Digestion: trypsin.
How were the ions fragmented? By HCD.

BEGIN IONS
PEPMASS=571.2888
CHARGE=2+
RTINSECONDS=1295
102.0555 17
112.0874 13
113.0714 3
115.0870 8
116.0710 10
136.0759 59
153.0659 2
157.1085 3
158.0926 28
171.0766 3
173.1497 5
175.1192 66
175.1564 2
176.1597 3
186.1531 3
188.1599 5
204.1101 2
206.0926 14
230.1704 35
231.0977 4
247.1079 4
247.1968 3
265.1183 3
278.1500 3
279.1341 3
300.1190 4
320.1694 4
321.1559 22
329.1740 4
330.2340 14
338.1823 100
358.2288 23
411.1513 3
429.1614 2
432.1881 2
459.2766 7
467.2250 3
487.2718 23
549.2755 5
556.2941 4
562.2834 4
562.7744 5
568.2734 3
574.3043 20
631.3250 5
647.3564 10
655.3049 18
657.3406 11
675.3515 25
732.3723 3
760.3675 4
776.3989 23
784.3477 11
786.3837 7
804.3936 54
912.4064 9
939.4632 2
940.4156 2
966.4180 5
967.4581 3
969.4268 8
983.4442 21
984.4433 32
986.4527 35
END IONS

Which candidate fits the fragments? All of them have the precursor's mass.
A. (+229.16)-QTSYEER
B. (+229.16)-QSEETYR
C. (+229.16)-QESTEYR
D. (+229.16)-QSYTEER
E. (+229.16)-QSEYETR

Pick C, (+229.16)-QESTEYR. Matches (b and y ions) = 5 for A, 8 for B, 12 for C, 4 for D and 6 for E.

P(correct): 99%
Labelled peaks:
imm(E): 102.06
imm(R-NH3): 112.09
imm(Y): 136.08
y1-H2O: 157.11
y1-NH3: 158.09
y1: 175.12
intact tag: 230.17
TE internal: 231.10
y2-H2O: 320.17
y2-NH3: 321.16
a1: 330.23
y2: 338.18
b1: 358.23
a2: 459.28
y3: 467.23
b2: 487.27
b3-H2O: 556.29
precursor-H2O 2+: 562.28
precursor-NH3 2+: 562.77
y4: 568.27
b3: 574.30
a4: 647.36
y5: 655.30
b4-H2O: 657.34
b4: 675.35
a5: 776.40
y6: 784.35
b5-H2O: 786.38
b5: 804.39
a6: 939.46
b6: 967.46